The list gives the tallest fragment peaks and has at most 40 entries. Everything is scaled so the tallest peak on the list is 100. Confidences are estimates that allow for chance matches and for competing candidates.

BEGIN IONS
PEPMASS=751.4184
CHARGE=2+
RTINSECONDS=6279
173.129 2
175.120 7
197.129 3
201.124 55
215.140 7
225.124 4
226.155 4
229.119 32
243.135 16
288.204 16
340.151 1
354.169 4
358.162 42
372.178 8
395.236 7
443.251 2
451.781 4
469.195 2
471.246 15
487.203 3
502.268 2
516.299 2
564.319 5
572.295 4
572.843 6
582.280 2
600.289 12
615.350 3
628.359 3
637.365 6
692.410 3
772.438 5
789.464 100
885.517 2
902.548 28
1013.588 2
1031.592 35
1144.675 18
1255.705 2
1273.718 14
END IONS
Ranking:
- DIELEIPKFEIR: 99%
Mods: none
Chemical formula: C69H112N16O21
Error: +2.3 ppm
Share of listed intensity explained: 98%
Bonds covered: 9 of 11
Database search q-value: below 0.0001
Observed mass: 1500.822 Da
Interpreted peaks:
ion	m/z
y1	175.120
a2	201.124
internal IE-CO	215.140
internal IE-H2O	225.124
internal PK	226.155
b2	229.119
internal IE	243.135
y2	288.204
b3-H2O	340.151
internal ELE-H2O	354.169
b3	358.162
internal ELE	372.178
y6++	395.236
a4	443.251
y7++	451.781
b4	471.246
internal PKFE	502.268
y8++	516.299
y4	564.319
a5	572.295
y9++	572.843
b5-H2O	582.280
b5	600.289
internal PKFEI	615.350
y10-H2O++	628.359
y10++	637.365
y5	692.410
y6-NH3	772.438
y6	789.464
y7-NH3	885.517
y7	902.548
y8-H2O	1013.588
y8	1031.592
y9	1144.675
y10-H2O	1255.705
y10	1273.718

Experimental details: The sample under study is from Bombyx mori. Sample conditions: material: whole animal; time: pupa, day 3 post-pupation; stage: pupa. Peptides were produced with trypsin as the protease. The measurements used Orbitrap Exploris 480 as the mass spectrometer and HCD for fragmentation.